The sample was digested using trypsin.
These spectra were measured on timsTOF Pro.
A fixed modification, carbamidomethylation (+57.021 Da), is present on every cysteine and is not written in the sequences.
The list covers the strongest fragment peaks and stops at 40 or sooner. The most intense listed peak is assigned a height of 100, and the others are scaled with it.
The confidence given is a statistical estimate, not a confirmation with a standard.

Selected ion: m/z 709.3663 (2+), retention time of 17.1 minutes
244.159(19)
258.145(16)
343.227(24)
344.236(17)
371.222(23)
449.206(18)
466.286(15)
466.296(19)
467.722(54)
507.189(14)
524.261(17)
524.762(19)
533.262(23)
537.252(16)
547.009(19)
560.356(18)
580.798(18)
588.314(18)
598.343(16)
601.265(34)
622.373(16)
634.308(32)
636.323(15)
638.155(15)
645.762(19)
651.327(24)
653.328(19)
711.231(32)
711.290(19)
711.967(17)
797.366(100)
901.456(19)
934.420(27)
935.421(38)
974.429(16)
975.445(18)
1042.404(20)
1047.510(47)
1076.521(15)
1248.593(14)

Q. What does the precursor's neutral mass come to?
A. Using (m/z − 1.00728) × 2, the mass is 1416.718 Da.

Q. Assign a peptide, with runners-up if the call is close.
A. IGSIIHYTEQTR
Conf.: 99%

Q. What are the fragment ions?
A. 533.262 [y4], 634.308 [y5], 797.366 [y6], 934.420 [y7], 467.722 [y7++], 1047.510 [y8], 524.261 [y8++], 580.798 [y9++], 258.145 [b3], 371.222 [b4], 466.296 [b5-H2O], 343.227 [a4], 524.762 [y8++ 13C]